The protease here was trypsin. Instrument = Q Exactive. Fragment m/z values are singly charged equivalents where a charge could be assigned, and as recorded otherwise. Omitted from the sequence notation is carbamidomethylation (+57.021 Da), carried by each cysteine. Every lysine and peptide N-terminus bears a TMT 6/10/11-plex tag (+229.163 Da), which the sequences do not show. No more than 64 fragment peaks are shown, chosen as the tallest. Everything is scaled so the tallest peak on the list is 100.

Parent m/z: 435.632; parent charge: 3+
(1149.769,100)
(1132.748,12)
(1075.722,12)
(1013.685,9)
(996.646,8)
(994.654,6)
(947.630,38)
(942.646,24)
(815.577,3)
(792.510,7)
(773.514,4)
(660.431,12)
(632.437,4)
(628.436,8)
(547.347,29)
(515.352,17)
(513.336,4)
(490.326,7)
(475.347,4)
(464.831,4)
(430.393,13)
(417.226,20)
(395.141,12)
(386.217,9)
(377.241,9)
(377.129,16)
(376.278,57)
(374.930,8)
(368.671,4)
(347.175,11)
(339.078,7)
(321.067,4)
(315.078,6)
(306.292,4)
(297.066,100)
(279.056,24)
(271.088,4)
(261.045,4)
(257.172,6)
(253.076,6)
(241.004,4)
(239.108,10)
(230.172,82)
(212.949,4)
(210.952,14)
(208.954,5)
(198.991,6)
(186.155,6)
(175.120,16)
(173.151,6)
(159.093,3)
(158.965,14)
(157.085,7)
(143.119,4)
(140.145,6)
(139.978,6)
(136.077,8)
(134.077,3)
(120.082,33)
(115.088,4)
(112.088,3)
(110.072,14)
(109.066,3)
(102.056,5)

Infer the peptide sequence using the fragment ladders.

A neutral mass of 1303.874 Da follows from the precursor at m/z 435.632 with charge 3+.

b ions: N-terminus first, starting mass one proton (1.007):
b1 377.241: +376.234 = F with the terminal +229.16
b2 490.326: +113.085 = L/I
b3 547.347: +57.021 = G
b4 660.431: +113.084 = L/I
b5 773.514: +113.083 = L/I
From: last b ion; to: whole peptide (MH+ - H2O); difference: 513.36 = possibly K(+229.16) + R (order not shown)

Partial sequence: FLGLL[gap 513.36]. Each L may be isoleucine.

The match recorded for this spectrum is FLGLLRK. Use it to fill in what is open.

513.36 = RK[+229.1629] (calculated 513.359)
Whole peptide: calculated 1303.875 Da, measured 1303.874.

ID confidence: 99%
Fragment ions:
376.278: y1 +K
815.577: y5
464.831: y6²⁺ +L
377.241: b1 +F
490.326: b2 +L
547.347: b3 +G
660.431: b4 +L
773.514: b5 +L
515.352: y2-NH3
628.436: y3-NH3
632.437: a4
112.088: immonium R-NH3
120.082: immonium F
230.172: whole tag